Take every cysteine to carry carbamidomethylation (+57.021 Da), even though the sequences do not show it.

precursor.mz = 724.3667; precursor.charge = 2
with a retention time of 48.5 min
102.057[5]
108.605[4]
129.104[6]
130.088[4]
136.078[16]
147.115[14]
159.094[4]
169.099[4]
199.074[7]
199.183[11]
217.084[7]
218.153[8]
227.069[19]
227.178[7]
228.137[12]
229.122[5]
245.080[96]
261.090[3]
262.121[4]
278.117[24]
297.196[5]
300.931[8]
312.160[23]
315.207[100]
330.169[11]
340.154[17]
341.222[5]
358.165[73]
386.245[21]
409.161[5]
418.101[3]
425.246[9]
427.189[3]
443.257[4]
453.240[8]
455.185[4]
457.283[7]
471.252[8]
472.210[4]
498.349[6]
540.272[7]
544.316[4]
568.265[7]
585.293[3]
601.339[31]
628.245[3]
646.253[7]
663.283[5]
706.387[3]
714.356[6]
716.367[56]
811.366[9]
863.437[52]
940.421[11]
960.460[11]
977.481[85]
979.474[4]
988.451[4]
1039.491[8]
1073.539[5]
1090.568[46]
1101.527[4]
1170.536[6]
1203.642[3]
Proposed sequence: EDILNFN[Deamidated]GSAAPAK, 99%
Calculated monoisotopic mass: 1446.6991 Da
Mass error: +13.6 ppm
Share of listed intensity explained: 80%
Bonds covered: 12 of 13
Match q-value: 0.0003
Observed mass: 1446.719 Da
Order not shown by the fragments: E1-D2
Annotation:
m/z 102.06: a1
m/z 129.10: y1-H2O
m/z 130.09: y1-NH3
m/z 147.12: y1
m/z 169.10: internal AP
m/z 199.18: internal IL-CO
m/z 217.08: a2
m/z 218.15: y2
m/z 227.07: b2-H2O
m/z 227.18: internal IL
m/z 228.14: internal LN
m/z 229.12: internal DI
m/z 245.08: b2
m/z 262.12: internal NF
m/z 297.20: y3-H2O
m/z 315.21: y3
m/z 330.17: a3
m/z 340.15: b3-H2O
m/z 341.22: internal ILN
m/z 358.17: b3
m/z 386.25: y4
m/z 443.26: a4
m/z 453.24: b4-H2O
m/z 457.28: y5
m/z 471.25: b4
m/z 544.32: y6
m/z 568.27: b5-NH3
m/z 585.29: b5
m/z 601.34: y7
m/z 714.36: b6-H2O
m/z 716.37: y8
m/z 863.44: y9
m/z 960.46: y10-NH3
m/z 977.48: y10
m/z 1073.54: y11-NH3
m/z 1090.57: y11
m/z 1203.64: y12

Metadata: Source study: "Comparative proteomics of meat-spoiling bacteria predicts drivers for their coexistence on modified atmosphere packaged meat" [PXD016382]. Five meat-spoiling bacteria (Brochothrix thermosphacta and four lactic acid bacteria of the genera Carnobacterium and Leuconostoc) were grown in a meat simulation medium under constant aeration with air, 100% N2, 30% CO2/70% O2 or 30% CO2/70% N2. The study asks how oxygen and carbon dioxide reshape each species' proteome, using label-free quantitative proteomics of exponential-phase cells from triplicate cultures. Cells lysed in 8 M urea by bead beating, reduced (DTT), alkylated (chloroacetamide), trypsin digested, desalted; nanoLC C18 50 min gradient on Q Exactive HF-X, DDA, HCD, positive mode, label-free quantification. Recorded for this sample: material: bacterial cells; medium: meat simulation medium; time: exponential growth phase. The digesting enzyme was trypsin. The peptide ions were fragmented by HCD; the mass spectrometer was Q Exactive HF-X.